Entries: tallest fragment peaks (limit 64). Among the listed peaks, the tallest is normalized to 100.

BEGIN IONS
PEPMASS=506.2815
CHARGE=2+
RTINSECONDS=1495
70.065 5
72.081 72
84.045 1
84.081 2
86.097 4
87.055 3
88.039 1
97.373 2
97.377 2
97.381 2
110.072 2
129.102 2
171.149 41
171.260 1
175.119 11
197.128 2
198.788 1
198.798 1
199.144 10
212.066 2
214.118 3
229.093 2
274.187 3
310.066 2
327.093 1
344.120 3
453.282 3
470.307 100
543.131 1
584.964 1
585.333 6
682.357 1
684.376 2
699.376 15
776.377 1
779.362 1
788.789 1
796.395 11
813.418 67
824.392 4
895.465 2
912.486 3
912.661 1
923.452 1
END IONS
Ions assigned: 175.119 y1 +R | 274.187 y2 +V | 470.307 y4 +PV | 585.333 y5 +D | 699.376 y6 +N | 813.418 y7 +N | 912.486 y8 +V | 199.144 b2 +VV | 453.282 y4-NH3 | 796.395 y7-NH3 | 895.465 y8-NH3 | 171.149 a2 | 197.128 PV internal | 214.118 VN internal | 229.093 NN internal | 344.120 NND internal | 70.065 P immonium | 72.081 V immonium | 87.055 N immonium | 88.039 D immonium
Possible peptides:
* VVNNDPVVR | almost certain
PTMs: none
Calculated monoisotopic mass: 1010.5509 Da
Mass error: -2.4 ppm
Bonds covered: 7 of 8
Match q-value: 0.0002
Protein: Alpha-1,4 glucan phosphorylase (A0A3Q0KNL7)
Residues: 625-633
Organism: Schistosoma mansoni

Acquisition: The sample analysed here came from Schistosoma mansoni. The digesting enzyme was trypsin. Instrument used: Q Exactive HF.